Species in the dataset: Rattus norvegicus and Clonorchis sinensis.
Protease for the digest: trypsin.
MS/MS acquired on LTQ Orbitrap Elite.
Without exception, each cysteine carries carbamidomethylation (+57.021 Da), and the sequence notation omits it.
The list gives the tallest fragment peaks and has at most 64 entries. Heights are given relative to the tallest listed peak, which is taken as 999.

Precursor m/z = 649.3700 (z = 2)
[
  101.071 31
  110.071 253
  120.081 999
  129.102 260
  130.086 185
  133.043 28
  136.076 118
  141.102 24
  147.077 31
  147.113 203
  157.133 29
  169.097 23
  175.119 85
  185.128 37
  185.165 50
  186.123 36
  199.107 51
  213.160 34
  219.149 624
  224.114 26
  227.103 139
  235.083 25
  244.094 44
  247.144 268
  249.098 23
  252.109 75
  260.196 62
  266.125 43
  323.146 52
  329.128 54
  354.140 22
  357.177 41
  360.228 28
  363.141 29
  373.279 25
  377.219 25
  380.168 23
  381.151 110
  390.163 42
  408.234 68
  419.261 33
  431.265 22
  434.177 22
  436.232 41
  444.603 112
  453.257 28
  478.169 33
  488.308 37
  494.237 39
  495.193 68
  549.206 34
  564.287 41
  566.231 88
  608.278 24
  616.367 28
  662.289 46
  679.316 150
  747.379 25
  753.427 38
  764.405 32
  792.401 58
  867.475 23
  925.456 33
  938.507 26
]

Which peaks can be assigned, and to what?
147.113	y1 +K
260.196	y2 +L
373.279	y3 +L
488.308	y4 +D
616.367	y5 +Q
753.427	y6 +H
377.219	y6^2
867.475	y7 +N
938.507	y8 +A
247.144	b2 +FV
360.228	b3 +L
431.265	b4 +A
925.456	b8
129.102	y1-18
130.086	y1-17
219.149	a2
157.133	int(LA-28)
185.128	int(LA)
185.165	int(VL-28)
213.160	int(VL)
224.114	int(NH-28)
244.094	int(QD)
252.109	int(NH)
266.125	int(HQ)
323.146	int(ANH)
357.177	int(QDL)
380.168	int(NHQ)
381.151	int(HQD)
436.232	int(LANH)
494.237	int(HQDL)
495.193	int(NHQD)
101.071	immonium Q
110.071	immonium H
120.081	immonium F

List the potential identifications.
FVLANHQDLLK
Chance of being right: 99%

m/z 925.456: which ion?
The peak at m/z 925.456 is the ion b8, which here means the first 8 residues (FVLANHQD), charge 1+.